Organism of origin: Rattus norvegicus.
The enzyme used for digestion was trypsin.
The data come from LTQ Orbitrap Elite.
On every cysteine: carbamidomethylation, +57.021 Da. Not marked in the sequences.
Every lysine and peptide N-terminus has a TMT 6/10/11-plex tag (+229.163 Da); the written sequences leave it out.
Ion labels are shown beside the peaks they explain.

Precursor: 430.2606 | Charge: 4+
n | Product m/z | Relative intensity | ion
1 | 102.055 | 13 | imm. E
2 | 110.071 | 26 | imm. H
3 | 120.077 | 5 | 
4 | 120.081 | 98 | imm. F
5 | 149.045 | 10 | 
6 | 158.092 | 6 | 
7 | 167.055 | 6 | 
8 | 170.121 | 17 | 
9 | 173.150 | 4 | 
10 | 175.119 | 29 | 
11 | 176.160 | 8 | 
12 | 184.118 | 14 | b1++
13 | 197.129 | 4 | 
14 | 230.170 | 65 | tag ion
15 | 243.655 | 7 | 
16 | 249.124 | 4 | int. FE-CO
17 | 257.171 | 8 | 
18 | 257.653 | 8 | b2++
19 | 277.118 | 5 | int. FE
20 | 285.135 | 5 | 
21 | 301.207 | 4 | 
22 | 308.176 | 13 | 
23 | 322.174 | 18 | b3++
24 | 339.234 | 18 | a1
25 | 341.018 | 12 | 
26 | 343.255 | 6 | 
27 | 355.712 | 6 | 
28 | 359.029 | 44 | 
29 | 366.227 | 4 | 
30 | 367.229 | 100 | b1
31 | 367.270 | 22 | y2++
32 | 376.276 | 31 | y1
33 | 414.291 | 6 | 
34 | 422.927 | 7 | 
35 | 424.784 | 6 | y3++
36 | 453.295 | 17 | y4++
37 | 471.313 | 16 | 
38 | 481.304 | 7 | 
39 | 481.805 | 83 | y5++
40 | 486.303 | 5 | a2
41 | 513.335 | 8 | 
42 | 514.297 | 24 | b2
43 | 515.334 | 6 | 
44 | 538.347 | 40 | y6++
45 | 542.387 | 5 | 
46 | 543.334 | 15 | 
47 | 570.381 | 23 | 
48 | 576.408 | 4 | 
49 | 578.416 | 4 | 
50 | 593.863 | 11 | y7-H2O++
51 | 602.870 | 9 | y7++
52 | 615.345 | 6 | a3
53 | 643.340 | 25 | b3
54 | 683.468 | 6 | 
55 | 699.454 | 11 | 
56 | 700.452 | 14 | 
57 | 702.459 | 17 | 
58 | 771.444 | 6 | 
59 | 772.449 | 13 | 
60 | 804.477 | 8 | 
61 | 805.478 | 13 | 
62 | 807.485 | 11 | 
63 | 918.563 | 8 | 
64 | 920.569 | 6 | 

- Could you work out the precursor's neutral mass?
  Computed: 1717.013 Da. Method: (m/z − 1.00728) × 4.

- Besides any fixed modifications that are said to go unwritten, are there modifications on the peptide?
  No, none.

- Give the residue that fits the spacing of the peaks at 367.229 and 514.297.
  The residue matching the gap of 147.068 is phenylalanine (F), residue mass 147.068.

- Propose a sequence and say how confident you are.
  - HFELGGDKK: 0.99

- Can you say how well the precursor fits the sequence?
  The calculated value is m/z 430.2606, and the resulting error is +0.1 ppm.

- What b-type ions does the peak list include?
  b1, b2 and b3.

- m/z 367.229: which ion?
  m/z 367.229 is labelled b1, which refers to the first residue (H), charge 1+.

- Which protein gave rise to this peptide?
  Large ribosomal subunit protein eL42 (Rpl36a, P83883), residues 90 to 98 (other genes whose proteins hold it: 3).